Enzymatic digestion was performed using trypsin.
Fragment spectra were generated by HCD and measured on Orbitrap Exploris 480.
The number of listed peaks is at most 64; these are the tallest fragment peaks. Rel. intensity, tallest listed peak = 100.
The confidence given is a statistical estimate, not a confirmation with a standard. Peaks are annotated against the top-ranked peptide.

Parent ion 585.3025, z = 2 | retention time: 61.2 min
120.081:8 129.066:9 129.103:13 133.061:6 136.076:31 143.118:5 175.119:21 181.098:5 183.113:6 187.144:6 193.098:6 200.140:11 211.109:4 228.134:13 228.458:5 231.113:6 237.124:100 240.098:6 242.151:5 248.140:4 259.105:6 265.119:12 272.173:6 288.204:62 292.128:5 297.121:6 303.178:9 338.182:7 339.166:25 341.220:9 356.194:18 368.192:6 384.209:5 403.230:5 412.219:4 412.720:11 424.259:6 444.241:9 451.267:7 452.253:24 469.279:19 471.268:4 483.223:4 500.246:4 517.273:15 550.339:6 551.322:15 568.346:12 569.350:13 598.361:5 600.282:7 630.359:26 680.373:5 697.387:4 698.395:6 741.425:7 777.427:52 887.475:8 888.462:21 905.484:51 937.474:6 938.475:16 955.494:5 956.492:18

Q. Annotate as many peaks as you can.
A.
- immonium F, 120.081
- immonium Y, 136.076
- y1, 175.119
- internal LN-28, 200.140
- internal LN, 228.134
- a2, 237.124
- b2, 265.119
- y2, 288.204
- internal YQ, 292.128
- y3, 403.230
- y7-18^2+, 444.241
- y4-17, 500.246
- y4, 517.273
- y5, 630.359
- y6, 777.427
- y7-18, 887.475
- y7-17, 888.462
- y7, 905.484

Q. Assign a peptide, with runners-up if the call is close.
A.
  TYQFLNDIR	99%